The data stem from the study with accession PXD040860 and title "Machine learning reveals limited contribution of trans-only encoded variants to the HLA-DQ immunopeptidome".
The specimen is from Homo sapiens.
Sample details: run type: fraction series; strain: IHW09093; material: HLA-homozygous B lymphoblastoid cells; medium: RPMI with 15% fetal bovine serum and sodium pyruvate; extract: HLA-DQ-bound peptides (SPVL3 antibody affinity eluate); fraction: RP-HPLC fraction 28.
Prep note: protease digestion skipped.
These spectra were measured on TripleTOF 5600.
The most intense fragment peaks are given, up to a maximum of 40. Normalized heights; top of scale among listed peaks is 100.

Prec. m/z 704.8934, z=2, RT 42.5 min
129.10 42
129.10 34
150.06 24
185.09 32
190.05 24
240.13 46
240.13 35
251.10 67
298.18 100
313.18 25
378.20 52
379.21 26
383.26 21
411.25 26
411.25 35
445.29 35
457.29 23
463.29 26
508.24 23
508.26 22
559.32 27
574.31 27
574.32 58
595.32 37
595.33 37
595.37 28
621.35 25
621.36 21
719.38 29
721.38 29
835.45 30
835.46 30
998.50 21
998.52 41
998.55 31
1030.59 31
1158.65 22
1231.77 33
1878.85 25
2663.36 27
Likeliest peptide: SPLLYTLIEKTM, 99%
Modified residues: none
Elemental formula: C65H109N13O19S
Error: +2.8 ppm
Explained intensity: 46%
Bonds covered: 9 of 11
Protein's organism: Homo sapiens
Neutral mass: 1407.772 Da
Order not shown by the fragments: S1-P2, T6-L7
Fragment matches: y1 (150.06), b2 (185.09), y2 (251.10), b3 (298.18), LYT internal (378.20), y3 (379.21), a4 (383.26), b4 (411.25), y4 (508.24), b5 (574.32), y5 (621.35), b11-H2O²⁺ (621.36), y7 (835.46), y8 (998.52), b9 (1030.59), b10 (1158.65)